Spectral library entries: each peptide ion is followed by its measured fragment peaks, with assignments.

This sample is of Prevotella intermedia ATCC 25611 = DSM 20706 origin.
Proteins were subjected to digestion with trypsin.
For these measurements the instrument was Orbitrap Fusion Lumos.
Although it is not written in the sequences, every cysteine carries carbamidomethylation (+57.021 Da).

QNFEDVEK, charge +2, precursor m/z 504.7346
(84.044, 27) "E-H2O immonium"
(84.080, 32) "K-NH3 immonium"
(86.096, 29)
(101.071, 15) "a1"
(102.055, 20) "E immonium"
(110.071, 23)
(120.080, 76) "F immonium"
(129.102, 100) "y1-H2O"
(130.086, 43) "y1-NH3"
(136.075, 32)
(147.113, 76) "y1"
(175.119, 16)
(181.061, 15)
(185.092, 11)
(198.087, 19)
(201.123, 17) "VE-CO internal"
(213.087, 13)
(215.139, 10)
(225.098, 11) "b2-H2O"
(226.082, 24) "b2-NH3"
(229.118, 8) "VE internal"
(231.098, 8)
(238.119, 11)
(240.134, 9)
(242.186, 9)
(243.109, 8) "b2"
(249.123, 15) "FE-CO internal"
(258.145, 34) "y2-H2O"
(275.207, 16)
(276.155, 29) "y2"
(277.118, 9) "FE internal"
(284.124, 16)
(323.177, 16)
(328.129, 23)
(345.155, 11)
(372.165, 7) "b3-H2O"
(373.151, 12) "b3-NH3"
(375.224, 22) "y3"
(392.145, 10) "FED internal"
(438.198, 8)
(457.171, 8)
(486.264, 17)
(490.251, 53) "y4"
(495.251, 21)
(495.733, 61) "precursor-H2O++"
(495.785, 23)
(508.288, 19)
(533.262, 8)
(535.360, 13)
(601.284, 24) "y5-H2O"
(616.236, 35) "b5-H2O"
(619.294, 35) "y5"
(636.408, 32)
(645.347, 16)
(671.380, 8)
(707.444, 23)
(715.304, 18) "b6-H2O"
(747.402, 8)
(766.361, 43) "y6"
(778.481, 30)
(808.410, 11)
(844.344, 9) "b7-H2O"
(880.404, 10) "y7"
(896.399, 14)
Confidence: 0.99